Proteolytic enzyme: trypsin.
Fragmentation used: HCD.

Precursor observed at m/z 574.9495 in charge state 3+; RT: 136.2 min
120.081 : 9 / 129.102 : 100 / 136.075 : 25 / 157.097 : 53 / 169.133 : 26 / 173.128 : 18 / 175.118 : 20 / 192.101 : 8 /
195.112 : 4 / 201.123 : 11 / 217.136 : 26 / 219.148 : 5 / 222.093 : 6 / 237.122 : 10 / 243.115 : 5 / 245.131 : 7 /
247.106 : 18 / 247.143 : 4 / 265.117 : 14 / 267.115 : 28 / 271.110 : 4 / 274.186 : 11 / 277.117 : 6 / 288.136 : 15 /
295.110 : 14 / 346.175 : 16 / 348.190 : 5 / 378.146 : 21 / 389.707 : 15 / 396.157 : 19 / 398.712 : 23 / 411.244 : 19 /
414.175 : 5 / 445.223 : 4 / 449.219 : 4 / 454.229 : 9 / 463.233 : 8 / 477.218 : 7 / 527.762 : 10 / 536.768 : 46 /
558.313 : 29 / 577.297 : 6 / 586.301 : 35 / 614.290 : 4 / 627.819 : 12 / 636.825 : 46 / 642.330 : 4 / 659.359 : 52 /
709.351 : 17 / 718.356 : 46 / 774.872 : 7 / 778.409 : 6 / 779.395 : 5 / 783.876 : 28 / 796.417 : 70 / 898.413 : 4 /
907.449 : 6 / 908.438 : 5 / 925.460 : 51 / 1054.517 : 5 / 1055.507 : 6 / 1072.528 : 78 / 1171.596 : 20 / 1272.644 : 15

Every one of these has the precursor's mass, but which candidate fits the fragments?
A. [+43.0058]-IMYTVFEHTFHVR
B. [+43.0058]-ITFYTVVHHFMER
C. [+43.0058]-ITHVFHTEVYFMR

A, [+43.0058]-IMYTVFEHTFHVR. Looking at matched b and y ions, we get 20 for A, 6 for B and 7 for C.

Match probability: 99%
Fragment assignments: 175.118 is y(1); 274.186 is y(2); 411.244 is y(3); 558.313 is y(4); 659.359 is y(5); 796.417 is y(6); 398.712 is y(6)(2+); 925.460 is y(7); 463.233 is y(7)(2+); 1072.528 is y(8); 536.768 is y(8)(2+); 1171.596 is y(9); 586.301 is y(9)(2+); 1272.644 is y(10); 636.825 is y(10)(2+); 718.356 is y(11)(2+); 783.876 is y(12)(2+); 157.097 is b(1); 288.136 is b(2); 774.872 is b(12)(2+); 642.330 is y(5)-NH3; 778.409 is y(6)-H2O; 779.395 is y(6)-NH3; 389.707 is y(6)-H2O(2+); 907.449 is y(7)-H2O; 908.438 is y(7)-NH3; 454.229 is y(7)-H2O(2+); 1054.517 is y(8)-H2O; 1055.507 is y(8)-NH3; 527.762 is y(8)-H2O(2+); 577.297 is y(9)-H2O(2+); 627.819 is y(10)-H2O(2+); 709.351 is y(11)-H2O(2+); 129.102 is a(1); 173.128 is internal TV-CO; 201.123 is internal TV; 219.148 is internal VF-CO; 237.122 is internal YT-CO; 247.106 is internal YT-H2O; 247.143 is internal VF; 265.117 is internal YT; 267.115 is internal MY-CO; 277.117 is internal FE; 295.110 is internal MY; 348.190 is internal TVF; 378.146 is internal MYT-H2O; 396.157 is internal MYT; 414.175 is internal FEH; 120.081 is immonium F; 136.075 is immonium Y